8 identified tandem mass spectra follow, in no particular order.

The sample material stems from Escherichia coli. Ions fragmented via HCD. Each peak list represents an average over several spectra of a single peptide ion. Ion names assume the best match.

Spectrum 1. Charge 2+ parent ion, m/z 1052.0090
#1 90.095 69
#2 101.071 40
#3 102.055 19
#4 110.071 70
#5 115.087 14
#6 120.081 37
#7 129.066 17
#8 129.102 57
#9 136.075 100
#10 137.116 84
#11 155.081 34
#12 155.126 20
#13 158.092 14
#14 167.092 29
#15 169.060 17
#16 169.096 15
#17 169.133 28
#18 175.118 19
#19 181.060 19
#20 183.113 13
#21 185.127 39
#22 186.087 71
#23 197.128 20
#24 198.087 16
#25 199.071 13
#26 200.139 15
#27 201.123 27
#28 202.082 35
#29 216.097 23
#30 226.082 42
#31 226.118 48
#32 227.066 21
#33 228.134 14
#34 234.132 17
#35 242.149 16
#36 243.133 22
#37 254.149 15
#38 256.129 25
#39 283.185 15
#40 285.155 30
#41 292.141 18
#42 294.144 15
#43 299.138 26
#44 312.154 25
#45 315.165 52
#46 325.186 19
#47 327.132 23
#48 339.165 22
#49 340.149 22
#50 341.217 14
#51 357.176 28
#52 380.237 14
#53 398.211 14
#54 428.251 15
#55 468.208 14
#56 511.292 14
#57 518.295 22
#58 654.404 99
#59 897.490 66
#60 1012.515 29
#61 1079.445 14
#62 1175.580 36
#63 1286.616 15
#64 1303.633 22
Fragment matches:
m/z 185.127: y(1) +R(+10.01)
m/z 518.295: y(4) +GIY
m/z 654.404: y(5) +K(+8.01)
m/z 897.490: y(8) +AGD
m/z 1012.515: y(9) +D
m/z 1175.580: y(10) +Y
m/z 1303.633: y(11) +Q
m/z 357.176: b(3) +QDI
m/z 1286.616: y(11)-NH3
m/z 226.082: b(2)-H2O
m/z 227.066: b(2)-NH3
m/z 339.165: b(3)-H2O
m/z 340.149: b(3)-NH3
m/z 468.208: b(4)-H2O
m/z 101.071: a(1)
m/z 216.097: a(2)
m/z 315.165: int SNL
m/z 102.055: immonium E
m/z 136.075: immonium Y
Best match: QDIESNLQYDAGDK(+8.01)GIYR(+10.01)
Reliability: 90%
PTMs: a heavy SILAC label on K14 and a heavy SILAC label on R18
Formula: C77[13C]12H137N19[15N]6O33
Protein's organism: Escherichia coli

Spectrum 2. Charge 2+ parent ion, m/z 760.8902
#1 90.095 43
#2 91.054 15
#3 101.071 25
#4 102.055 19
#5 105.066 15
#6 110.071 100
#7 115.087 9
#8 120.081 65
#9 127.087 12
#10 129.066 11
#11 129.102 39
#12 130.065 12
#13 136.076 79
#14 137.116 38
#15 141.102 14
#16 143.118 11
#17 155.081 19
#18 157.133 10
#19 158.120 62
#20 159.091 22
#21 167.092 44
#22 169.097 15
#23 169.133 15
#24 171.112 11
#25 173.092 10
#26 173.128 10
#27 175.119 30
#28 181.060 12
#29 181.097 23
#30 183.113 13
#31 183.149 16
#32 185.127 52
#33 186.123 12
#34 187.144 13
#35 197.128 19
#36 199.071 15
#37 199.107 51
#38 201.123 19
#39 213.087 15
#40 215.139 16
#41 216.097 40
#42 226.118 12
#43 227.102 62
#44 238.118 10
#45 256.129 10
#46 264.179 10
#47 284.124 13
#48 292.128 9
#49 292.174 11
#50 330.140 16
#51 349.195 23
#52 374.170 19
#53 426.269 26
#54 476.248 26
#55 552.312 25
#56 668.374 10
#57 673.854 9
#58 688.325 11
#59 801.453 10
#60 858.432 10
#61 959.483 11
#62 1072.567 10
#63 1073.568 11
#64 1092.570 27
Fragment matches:
m/z 185.127: y(1) +R(+10.01)
m/z 426.269: y(3) +LQ
m/z 801.453: y(6) +FID
m/z 1092.570: y(8) +YQ
m/z 216.097: b(2) +SQ
m/z 330.140: b(3) +N
m/z 199.071: b(2)-NH3
m/z 101.071: immonium Q
m/z 120.081: immonium F
m/z 136.076: immonium Y
Best match: SQNVYQFIDLQR(+10.01)
Reliability: 99%
PTMs: a heavy SILAC label on R12
Formula: C61[13C]6H103N15[15N]4O21
Protein's organism: Escherichia coli

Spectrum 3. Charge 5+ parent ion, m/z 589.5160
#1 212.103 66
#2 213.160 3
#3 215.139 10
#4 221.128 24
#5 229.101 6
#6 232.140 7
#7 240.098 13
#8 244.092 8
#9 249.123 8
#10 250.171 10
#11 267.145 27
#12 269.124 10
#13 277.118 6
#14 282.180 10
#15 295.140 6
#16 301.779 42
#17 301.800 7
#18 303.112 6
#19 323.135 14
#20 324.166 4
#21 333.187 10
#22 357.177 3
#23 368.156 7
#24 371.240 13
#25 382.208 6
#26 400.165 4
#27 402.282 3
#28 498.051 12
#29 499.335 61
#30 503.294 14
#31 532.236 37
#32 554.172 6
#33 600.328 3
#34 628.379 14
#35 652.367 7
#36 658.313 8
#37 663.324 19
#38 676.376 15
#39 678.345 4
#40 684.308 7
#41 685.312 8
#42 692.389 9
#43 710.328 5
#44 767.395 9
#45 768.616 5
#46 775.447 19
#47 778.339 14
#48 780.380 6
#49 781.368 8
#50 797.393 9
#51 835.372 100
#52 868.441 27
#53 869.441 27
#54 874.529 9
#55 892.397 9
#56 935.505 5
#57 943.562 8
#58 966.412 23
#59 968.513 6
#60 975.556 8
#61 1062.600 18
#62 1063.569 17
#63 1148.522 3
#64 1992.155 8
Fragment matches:
m/z 402.282: y(3) +VRK
m/z 499.335: y(4) +P
m/z 250.171: y(4) 2+
m/z 628.379: y(5) +E
m/z 775.447: y(6) +F
m/z 975.556: y(8) +TV
m/z 1062.600: y(9) +S
m/z 600.328: y(10) 2+ +H
m/z 692.389: y(12) 2+ +IA
m/z 240.098: b(2)-H2O
m/z 368.156: b(3)-H2O
m/z 835.372: b(7)-NH3
m/z 1148.522: b(10)-H2O
m/z 282.180: int PAL
Best match: (+58.01)-QAQVVMHDQAPALIIAHSTVFEPVRK
Reliability: 90%
PTMs: carboxymethylation on the N-terminus
Formula: C131H211N37O38S
Protein's organism: Escherichia coli

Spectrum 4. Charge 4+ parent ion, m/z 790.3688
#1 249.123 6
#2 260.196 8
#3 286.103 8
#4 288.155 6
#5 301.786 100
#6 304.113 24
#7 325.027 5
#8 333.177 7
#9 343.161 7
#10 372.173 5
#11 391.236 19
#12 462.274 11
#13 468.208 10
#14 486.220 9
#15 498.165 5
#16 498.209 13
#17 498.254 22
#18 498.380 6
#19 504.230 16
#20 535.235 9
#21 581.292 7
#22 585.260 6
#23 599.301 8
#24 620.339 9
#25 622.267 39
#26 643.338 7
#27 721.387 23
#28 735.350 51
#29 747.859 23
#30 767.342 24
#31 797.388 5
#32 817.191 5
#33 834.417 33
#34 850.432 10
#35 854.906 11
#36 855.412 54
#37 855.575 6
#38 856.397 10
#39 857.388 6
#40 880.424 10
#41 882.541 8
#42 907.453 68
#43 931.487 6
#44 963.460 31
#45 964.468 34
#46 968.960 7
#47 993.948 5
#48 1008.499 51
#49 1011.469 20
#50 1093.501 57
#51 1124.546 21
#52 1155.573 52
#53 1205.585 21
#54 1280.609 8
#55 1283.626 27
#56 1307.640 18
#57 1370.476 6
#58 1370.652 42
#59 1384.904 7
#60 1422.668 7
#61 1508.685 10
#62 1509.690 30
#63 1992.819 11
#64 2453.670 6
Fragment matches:
m/z 260.196: y(2) +LK
m/z 391.236: y(3) +M
m/z 462.274: y(4) +A
m/z 620.339: y(6) +SA
m/z 721.387: y(7) +T
m/z 850.432: y(8) +E
m/z 907.453: y(9) +G
m/z 1008.499: y(10) +T
m/z 1155.573: y(11) +F
m/z 1283.626: y(13) +GA
m/z 1370.652: y(14) +S
m/z 343.161: int DLN
Best match: EGS(+79.97)HIM(+15.99)LGAQNVDLNLSGAFTGETSAAMLK
Reliability: 90%
PTMs: phosphorylation on S3 and oxidation on M6
Formula: C130H213N36O49PS2
Protein's organism: Escherichia coli

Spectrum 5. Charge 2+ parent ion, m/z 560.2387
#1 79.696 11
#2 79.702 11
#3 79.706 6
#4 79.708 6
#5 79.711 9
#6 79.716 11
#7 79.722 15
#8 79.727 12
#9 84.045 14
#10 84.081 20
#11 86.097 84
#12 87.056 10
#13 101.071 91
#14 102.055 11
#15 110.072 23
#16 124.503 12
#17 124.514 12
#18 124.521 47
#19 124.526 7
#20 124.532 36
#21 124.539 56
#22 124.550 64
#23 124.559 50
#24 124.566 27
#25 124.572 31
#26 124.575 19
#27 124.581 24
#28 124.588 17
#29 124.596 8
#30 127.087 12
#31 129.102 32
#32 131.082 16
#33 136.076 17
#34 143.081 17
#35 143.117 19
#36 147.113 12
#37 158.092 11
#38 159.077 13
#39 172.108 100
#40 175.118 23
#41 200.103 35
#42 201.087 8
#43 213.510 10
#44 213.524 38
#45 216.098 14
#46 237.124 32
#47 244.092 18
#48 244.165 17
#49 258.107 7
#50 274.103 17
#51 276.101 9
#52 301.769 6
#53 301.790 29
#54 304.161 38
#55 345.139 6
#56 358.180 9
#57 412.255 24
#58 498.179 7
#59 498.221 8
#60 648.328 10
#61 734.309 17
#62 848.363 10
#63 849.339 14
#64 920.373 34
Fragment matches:
m/z 175.118: y(1) +R
m/z 304.161: y(2) +E
m/z 734.309: y(5) +EWD
m/z 849.339: y(6) +D
m/z 920.373: y(7) +A
m/z 200.103: b(2) +(+57.02)-AA
m/z 158.092: y(1)-NH3
m/z 101.071: a(1)
m/z 172.108: a(2)
m/z 258.107: int AAD
m/z 84.045: immonium E-H2O
m/z 102.055: immonium E
Best match: (+57.02)-AAADEWDER
Reliability: 99%
PTMs: carbamidomethylation on the N-terminus
Formula: C46H66N14O19
Protein's organism: Escherichia coli

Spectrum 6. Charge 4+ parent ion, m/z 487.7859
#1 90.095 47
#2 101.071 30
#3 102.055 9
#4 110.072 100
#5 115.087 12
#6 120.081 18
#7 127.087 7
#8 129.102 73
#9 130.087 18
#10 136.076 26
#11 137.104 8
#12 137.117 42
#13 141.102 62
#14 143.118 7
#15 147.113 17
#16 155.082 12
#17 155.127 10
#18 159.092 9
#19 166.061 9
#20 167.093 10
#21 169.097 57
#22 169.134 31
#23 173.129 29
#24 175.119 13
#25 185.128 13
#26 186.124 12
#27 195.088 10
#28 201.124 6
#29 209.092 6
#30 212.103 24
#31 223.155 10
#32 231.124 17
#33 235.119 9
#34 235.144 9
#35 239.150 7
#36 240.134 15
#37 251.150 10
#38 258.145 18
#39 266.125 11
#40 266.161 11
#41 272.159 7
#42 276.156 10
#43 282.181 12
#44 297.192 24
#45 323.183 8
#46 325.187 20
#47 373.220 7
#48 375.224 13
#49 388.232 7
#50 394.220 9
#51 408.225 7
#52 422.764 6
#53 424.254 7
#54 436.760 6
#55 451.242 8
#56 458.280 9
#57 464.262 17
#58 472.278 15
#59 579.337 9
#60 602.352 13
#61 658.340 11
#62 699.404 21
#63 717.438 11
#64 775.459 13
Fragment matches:
m/z 147.113: y(1) +K
m/z 276.156: y(2) +E
m/z 375.224: y(3) +V
m/z 602.352: y(6) +GGI
m/z 699.404: y(7) +P
m/z 266.161: b(2) +KH
m/z 394.220: b(3) +Q
m/z 129.102: y(1)-H2O
m/z 130.087: y(1)-NH3
m/z 258.145: y(2)-H2O
m/z 212.103: int PGG
m/z 282.181: int PAL
m/z 325.187: int PGGI
m/z 424.254: int PGGIV
m/z 101.071: immonium Q
m/z 102.055: immonium E
m/z 110.072: immonium H
Best match: KHQK(+8.01)PVPALNQPGGIVEK
Reliability: 90%
PTMs: a heavy SILAC label on K4
Formula: C81[13C]6H146N24[15N]2O24
Protein's organism: Escherichia coli

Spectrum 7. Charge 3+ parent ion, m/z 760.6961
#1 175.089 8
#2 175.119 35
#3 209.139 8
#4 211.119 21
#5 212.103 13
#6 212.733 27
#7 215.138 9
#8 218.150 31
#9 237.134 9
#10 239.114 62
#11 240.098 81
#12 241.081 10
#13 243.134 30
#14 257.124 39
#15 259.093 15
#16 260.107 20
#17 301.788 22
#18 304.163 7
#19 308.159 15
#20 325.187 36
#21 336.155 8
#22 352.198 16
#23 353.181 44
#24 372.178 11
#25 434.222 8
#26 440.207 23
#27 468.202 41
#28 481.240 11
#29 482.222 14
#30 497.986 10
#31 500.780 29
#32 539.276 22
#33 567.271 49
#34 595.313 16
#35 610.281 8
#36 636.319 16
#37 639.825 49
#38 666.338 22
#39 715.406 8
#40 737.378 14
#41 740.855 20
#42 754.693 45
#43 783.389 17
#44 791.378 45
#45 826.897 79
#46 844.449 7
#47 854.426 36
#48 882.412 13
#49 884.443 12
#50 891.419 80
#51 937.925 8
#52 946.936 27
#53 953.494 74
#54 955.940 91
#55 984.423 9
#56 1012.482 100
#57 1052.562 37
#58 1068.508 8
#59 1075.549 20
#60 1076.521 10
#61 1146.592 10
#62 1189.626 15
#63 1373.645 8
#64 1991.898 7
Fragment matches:
m/z 175.119: y(1) +R
m/z 304.163: y(2) +E
m/z 500.780: y(7) 2+
m/z 639.825: y(9) 2+ +YD
m/z 740.855: y(11) 2+ +SD
m/z 791.378: y(12) 2+ +T
m/z 826.897: y(13) 2+ +A
m/z 891.419: y(14) 2+ +E
m/z 955.940: y(15) 2+ +E
m/z 1012.482: y(16) 2+ +I
m/z 1076.521: y(17) 2+ +Q
m/z 257.124: b(2) +QQ
m/z 882.412: y(14)-H2O 2+
m/z 946.936: y(15)-H2O 2+
m/z 239.114: b(2)-H2O
m/z 240.098: b(2)-NH3
m/z 352.198: b(3)-H2O
m/z 353.181: b(3)-NH3
m/z 481.240: b(4)-H2O
m/z 482.222: b(4)-NH3
m/z 610.281: b(5)-H2O
m/z 984.423: b(9)-H2O
m/z 754.693: precursor-H2O 3+
m/z 215.138: int IE-CO
m/z 241.081: int EE-H2O
m/z 243.134: int IE
m/z 259.093: int EE
m/z 372.178: int IEE
Best match: QQIEEATSDYDR(+42.01)EKLQER
Reliability: 99%
PTMs: acetylation on R12
Formula: C94H150N28O38
Protein's organism: Escherichia coli

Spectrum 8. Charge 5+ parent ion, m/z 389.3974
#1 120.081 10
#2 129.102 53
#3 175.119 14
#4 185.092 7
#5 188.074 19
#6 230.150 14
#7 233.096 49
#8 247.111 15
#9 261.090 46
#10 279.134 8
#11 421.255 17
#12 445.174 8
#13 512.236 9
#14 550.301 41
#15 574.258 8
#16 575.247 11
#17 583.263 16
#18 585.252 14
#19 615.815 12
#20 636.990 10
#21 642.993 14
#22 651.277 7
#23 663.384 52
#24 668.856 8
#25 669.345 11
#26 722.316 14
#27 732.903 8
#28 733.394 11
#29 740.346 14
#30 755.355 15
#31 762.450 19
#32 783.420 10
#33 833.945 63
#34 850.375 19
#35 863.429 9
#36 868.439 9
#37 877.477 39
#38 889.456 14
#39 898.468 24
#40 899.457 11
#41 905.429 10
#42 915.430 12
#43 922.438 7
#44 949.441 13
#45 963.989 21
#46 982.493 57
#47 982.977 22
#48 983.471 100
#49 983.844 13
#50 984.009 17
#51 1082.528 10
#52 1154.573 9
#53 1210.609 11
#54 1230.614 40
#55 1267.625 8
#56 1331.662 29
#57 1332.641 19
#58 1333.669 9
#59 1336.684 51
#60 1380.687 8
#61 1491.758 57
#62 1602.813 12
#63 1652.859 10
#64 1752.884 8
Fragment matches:
m/z 175.119: y(1) +R
m/z 421.255: y(3) +FV
m/z 550.301: y(4) +E
m/z 663.384: y(5) +L
m/z 762.450: y(6) +V
m/z 877.477: y(7) +D
m/z 1336.684: y(11)
m/z 668.856: y(11) 2+
m/z 732.903: y(12) 2+ +K
m/z 783.420: y(13) 2+ +T
m/z 833.945: y(14) 2+ +T
m/z 898.468: y(15) 2+ +E
m/z 889.456: y(15)-H2O 2+
m/z 575.247: int PSFQD
m/z 120.081: immonium F
m/z 733.394: y(12) 2+ iso1
Best match: M(+15.99)ETTKPSFQDVLEFVR
Reliability: 99%
PTMs: oxidation on M1
Formula: C86H135N21O28S
Protein's organism: Escherichia coli